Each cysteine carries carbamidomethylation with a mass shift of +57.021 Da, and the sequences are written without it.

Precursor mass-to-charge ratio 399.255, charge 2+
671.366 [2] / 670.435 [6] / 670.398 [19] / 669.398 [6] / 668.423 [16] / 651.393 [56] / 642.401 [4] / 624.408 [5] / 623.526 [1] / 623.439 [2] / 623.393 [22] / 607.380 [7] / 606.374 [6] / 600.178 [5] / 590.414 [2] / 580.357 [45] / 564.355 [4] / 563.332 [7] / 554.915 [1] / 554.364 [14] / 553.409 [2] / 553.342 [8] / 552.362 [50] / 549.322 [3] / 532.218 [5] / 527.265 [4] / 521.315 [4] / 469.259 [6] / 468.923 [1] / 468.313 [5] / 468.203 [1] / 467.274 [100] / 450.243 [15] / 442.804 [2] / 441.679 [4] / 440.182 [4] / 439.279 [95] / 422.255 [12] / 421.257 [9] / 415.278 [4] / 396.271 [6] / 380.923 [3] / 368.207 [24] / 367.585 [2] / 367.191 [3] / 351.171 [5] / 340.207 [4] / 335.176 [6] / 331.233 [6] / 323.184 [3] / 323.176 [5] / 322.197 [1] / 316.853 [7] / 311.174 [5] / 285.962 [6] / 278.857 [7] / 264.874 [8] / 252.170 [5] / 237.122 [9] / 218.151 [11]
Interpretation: RPNVIAK [0.95]
Mods: none
Elemental formula: C35H64N12O9
Matched intensity: 61%
Bonds covered: 4 of 6
Measured neutral mass: 796.495 Da
Order taken from the database: R1-N3
Peak labels: 467.274 b4+, 439.279 a4+, 651.393 b6+, 552.362 a5+, 580.357 b5+, 368.207 b3+, 450.243 b4-NH3+, 218.151 y2+, 563.332 b5-NH3+, 331.233 y3+, 351.171 b3-NH3+, 311.174 internal PNV, 340.207 a3+

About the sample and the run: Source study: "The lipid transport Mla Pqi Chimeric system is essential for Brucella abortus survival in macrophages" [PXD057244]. The origin of the sample is Brucella abortus. Recorded for this sample: material: cell lysate; extract: Strep-tag affinity pull-down of MpcA (MagStrep XT beads). Protein cleavage by trypsin. The mass spectrometer used for acquisition was timsTOF Pro.